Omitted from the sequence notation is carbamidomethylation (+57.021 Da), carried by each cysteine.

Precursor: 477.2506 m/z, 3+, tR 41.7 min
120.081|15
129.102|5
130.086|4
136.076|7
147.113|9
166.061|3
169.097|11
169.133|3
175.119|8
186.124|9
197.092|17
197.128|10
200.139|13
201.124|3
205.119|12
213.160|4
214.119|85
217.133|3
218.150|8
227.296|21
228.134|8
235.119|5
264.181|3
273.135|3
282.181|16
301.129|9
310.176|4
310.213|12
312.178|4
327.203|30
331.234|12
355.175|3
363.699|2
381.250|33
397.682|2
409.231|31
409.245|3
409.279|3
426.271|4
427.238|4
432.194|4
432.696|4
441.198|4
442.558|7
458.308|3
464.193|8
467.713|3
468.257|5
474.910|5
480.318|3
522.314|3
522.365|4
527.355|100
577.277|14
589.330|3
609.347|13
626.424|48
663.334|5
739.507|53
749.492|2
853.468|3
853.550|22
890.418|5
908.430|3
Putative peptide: YHYLPFSLPHR, probability 99%
Modifications: none
Formula: C70H96N18O15
Mass error: -0.2 ppm
Intensity explained: 19%
Backbone bonds with an ion: 8 of 10
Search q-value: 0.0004
Protein match: Clusterin (CLU, P10909)
Residues: 204-214
Organism: Homo sapiens
Precursor neutral mass: 1428.730 Da
Order not fixed by the main ion series: Y1-H2, P5-F6
Ions assigned: 175.119 -> y_1; 312.178 -> y_2; 409.231 -> y_3; 205.119 -> y_3(2+); 522.314 -> y_4; 609.347 -> y_5; 853.468 -> y_7; 427.238 -> y_7(2+); 301.129 -> b_2; 464.193 -> b_3; 577.277 -> b_4; 908.430 -> b_7; 890.418 -> b_7-H2O; 273.135 -> a_2; 120.081 -> F immonium; 136.076 -> Y immonium

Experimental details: The sample analysed here came from Homo sapiens. Digest: trypsin. Mass spectrometer Orbitrap Exploris 480, fragmentation HCD.